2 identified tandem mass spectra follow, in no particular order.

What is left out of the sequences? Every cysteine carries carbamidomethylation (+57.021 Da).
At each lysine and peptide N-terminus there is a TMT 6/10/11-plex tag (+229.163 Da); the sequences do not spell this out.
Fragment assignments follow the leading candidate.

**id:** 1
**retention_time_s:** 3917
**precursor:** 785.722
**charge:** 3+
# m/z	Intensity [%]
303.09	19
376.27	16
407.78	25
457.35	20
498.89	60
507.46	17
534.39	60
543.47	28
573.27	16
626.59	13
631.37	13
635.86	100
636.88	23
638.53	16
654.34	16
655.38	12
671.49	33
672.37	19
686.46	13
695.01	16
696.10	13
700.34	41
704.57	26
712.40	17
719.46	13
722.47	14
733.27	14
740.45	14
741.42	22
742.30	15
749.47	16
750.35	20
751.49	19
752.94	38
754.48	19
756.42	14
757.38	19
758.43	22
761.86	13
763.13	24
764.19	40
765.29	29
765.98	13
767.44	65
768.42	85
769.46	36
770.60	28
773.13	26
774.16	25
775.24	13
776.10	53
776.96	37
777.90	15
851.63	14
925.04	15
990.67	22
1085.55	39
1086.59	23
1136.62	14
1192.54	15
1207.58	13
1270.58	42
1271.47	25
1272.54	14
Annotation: 376.27 -> y1+; 507.46 -> y2+; 654.34 -> y3+; 1270.58 -> y8+; 635.86 -> y8++; 671.49 -> y9++; 700.34 -> b4+; 407.78 -> b5++; 457.35 -> b6++; 1085.55 -> b8+; 543.47 -> b8++; 851.63 -> b13++; 925.04 -> b14++; 990.67 -> b15++; 534.39 -> b8-H2O++; 1086.59 -> b8+ M+1; 1271.47 -> y8+ M+1
Proposed peptide: GHYLNVTAPTCEEM[Oxidation]MK, high / GHYLNVTAPTCEEMM[Oxidation]K, very low
Same sequence; the site is what is uncertain.
Explained intensity: 33%; Protein: Ribulose bisphosphate carboxylase large chain (cbbL, Q31NB3); Taxon: Synechococcus elongatus

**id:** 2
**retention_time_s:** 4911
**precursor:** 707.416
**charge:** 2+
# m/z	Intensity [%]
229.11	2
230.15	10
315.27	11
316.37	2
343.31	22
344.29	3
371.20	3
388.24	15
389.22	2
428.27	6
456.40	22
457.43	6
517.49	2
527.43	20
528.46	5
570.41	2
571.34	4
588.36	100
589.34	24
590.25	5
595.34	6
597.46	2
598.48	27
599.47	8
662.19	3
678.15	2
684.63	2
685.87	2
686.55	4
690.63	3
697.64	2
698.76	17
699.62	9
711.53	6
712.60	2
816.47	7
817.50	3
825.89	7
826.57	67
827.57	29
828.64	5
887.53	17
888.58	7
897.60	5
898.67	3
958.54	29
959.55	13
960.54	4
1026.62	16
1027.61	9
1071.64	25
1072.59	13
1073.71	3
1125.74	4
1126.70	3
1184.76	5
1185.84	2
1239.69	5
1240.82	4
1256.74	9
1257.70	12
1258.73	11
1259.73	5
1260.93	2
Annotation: 388.24 -> y3+; 588.36 -> y5+; 816.47 -> y7+; 887.53 -> y8+; 958.54 -> y9+; 1071.64 -> y10+; 343.31 -> b1+; 456.40 -> b2+; 527.43 -> b3+; 598.48 -> b4+; 711.53 -> b5+; 826.57 -> b6+; 897.60 -> b7+; 1026.62 -> b8+; 1125.74 -> b9+; 1239.69 -> b10+; 371.20 -> y3-NH3+; 571.34 -> y5-NH3+; 315.27 -> a1+; 698.76 -> parent-H2O++; 389.22 -> y3+ M+1; 457.43 -> b2+ M+1; 528.46 -> b3+ M+1; 589.34 -> y5+ M+1; 599.47 -> b4+ M+1; 712.60 -> b5+ M+1; 817.50 -> y7+ M+1; 827.57 -> b6+ M+1; 888.58 -> y8+ M+1; 898.67 -> b7+ M+1; 959.55 -> y9+ M+1; 1027.61 -> b8+ M+1; 1072.59 -> y10+ M+1; 1126.70 -> b9+ M+1; 1240.82 -> b10+ M+1
Proposed peptide: LIAAIDAEVNR, very high
Explained intensity: 81%

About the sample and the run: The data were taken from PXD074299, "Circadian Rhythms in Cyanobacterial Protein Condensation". Derived from Synechococcus elongatus PCC 7942 = FACHB-805. Experimental condition: strain: PCC 7942; time: dawn; extract: insoluble pellet fraction. Protease: trypsin. Note that the data were acquired on Orbitrap Fusion Lumos with CID fragmentation. Expect fragment mass errors of up to 0.5 m/z.